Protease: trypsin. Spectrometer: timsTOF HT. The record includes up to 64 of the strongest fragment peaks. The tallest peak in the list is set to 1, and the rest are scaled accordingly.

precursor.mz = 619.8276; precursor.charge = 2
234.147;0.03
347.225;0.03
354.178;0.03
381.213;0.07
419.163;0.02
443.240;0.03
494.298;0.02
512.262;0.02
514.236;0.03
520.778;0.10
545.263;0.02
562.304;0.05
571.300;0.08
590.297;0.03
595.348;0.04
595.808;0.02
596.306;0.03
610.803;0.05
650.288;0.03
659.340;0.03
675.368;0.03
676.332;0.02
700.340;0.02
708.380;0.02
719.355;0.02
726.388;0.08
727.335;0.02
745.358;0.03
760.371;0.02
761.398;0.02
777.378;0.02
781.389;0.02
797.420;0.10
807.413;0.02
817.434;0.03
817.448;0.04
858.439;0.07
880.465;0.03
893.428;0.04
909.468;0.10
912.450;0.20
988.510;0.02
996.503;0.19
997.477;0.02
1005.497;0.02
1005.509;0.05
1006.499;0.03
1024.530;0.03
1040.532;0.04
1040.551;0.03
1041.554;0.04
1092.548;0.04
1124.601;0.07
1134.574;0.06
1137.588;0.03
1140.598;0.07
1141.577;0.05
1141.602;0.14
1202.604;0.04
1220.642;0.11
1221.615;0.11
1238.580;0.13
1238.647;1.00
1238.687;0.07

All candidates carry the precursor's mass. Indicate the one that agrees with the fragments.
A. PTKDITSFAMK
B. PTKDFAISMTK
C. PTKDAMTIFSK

Option: C; peptide: PTKDAMTIFSK. Matches (b and y ions) = 7 for A, 7 for B and 15 for C.

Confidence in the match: firm
Explained peaks: 234.147 (y2), 381.213 (y3), 419.163 (int(DAMT)), 494.298 (y4), 512.262 (y9-17(2+)), 520.778 (y9(2+)), 562.304 (y10-18(2+)), 571.300 (y10(2+)), 595.348 (y5), 708.380 (y6-18), 726.388 (y6), 745.358 (b7), 797.420 (y7), 858.439 (b8), 912.450 (y8), 1005.509 (b9), 1040.551 (y9), 1041.554 (y9 isotope), 1092.548 (b10), 1141.602 (y10), 1238.647 (p)